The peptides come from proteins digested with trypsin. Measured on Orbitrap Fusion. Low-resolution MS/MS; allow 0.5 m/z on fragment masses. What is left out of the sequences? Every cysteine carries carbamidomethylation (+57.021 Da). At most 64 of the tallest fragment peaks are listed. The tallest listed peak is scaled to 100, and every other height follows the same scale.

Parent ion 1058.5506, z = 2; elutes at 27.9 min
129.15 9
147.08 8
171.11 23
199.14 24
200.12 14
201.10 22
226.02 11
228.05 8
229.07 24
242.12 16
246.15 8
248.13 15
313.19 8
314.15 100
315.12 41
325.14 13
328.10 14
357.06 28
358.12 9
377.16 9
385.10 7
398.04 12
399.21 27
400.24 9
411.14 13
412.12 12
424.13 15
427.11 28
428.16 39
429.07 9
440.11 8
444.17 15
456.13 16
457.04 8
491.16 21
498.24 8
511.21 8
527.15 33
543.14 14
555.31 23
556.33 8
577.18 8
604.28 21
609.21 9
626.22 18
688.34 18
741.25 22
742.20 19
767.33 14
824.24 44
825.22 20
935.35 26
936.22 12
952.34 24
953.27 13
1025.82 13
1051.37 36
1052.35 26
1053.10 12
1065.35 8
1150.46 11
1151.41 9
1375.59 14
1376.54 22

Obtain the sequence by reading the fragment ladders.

Precursor at m/z 1058.5506 and 2+, hence neutral mass 2115.087 Da.

y fragments, read from the C-terminus, starting with one water and one proton (19.018):
y1 147.08: +128.06 = K/Q
y2 248.13: +101.05 = T
y3 377.16: +129.03 = E
y4 491.16: +114.00 = N
y5 604.28: +113.12 = L/I
y6 767.33: +163.05 = Y
y7 824.24: +56.91 = G
y8 952.34: +128.10 = K/Q
y9 1051.37: +99.03 = V
y10 1150.46: +99.09 = V
y12 1375.59: +225.13 = maybe K/Q + P; order not shown
Delta (MH+ - last y): 740.50 = unidentified residues

Start at 1.007 (a proton) and follow the b series from the N-terminus:
b2 199.14: +198.13 = maybe P + T, or V + V; order not shown
b3 314.15: +115.01 = D
b4 427.11: +112.96 = L/I
b5 555.31: +128.20 = K/Q
b6 626.22: +70.91 = A
b7 741.25: +115.03 = D
b 1065.35: +324.10 = unidentified residues

Combined: <gap 198.13>DL(K/Q)AD<gap 225.13>VV(K/Q)GYLNET(K/Q). These steps give only the mass of each gap. L = Leu or Ile.

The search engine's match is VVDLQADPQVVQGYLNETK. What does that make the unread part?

198.13 = VV (calculated 198.137)
225.13 = PQ (calculated 225.111)
The whole peptide comes to 2115.085 Da, against 2115.087 measured.

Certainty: very strong, 99%
What each peak is: {"b3": 314.15, "y7": 824.24, "y9": 1051.37, "a5": 527.15, "b4": 427.11, "a4": 399.21, "y8-NH3": 935.35, "y9 M+1": 1052.35, "b2": 199.14, "y8": 952.34, "a2": 171.11, "b5": 555.31, "b7": 741.25, "y5": 604.28, "y4": 491.16, "y7 M+1": 825.22, "b6": 626.22, "y12(2+)": 688.34, "y2": 248.13, "y6": 767.33, "y12": 1375.59, "y8 M+1": 953.27, "y8-NH3 M+1": 936.22, "y10": 1150.46, "b6-NH3": 609.21, "y10 M+1": 1151.41, "y3": 377.16, "y1": 147.08, "b10": 1065.35, "b5 M+1": 556.33}